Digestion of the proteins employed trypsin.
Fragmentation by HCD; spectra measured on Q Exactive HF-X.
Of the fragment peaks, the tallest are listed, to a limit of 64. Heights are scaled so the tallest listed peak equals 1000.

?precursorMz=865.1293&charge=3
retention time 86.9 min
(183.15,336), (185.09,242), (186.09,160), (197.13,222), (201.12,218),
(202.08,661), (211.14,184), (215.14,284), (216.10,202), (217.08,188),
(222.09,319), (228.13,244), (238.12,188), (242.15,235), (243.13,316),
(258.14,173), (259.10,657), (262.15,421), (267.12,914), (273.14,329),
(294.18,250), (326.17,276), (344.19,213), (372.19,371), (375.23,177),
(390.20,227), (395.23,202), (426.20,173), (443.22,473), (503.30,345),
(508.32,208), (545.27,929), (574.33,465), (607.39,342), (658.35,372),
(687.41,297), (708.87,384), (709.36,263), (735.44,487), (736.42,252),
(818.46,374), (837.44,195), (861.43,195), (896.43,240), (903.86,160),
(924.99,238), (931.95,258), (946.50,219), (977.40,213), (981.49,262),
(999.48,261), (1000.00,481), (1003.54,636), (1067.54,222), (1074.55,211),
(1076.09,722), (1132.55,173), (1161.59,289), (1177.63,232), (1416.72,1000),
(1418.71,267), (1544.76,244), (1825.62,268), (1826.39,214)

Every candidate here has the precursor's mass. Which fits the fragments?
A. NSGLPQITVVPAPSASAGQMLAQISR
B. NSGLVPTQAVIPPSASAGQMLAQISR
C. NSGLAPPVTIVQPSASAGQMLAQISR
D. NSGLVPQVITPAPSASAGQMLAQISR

It is C, NSGLAPPVTIVQPSASAGQMLAQISR.

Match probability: 99%
Assignments:
* 202.08 = b2
* 216.10 = int. SAG
* 242.15 = int. GLA
* 258.14 = int. SGL
* 259.10 = b3
* 262.15 = y2
* 294.18 = int. PPV
* 344.19 = a4
* 372.19 = b4
* 375.23 = y3
* 395.23 = int. PPVT
* 426.20 = b5-NH3
* 443.22 = b5
* 503.30 = y4
* 574.33 = y5
* 687.41 = y6
* 708.87 = y14²⁺
* 818.46 = y7
* 837.44 = b9
* 946.50 = y8
* 1003.54 = y9
* 1076.09 = y21²⁺
* 1161.59 = y11
* 1416.72 = y14
* 1544.76 = y15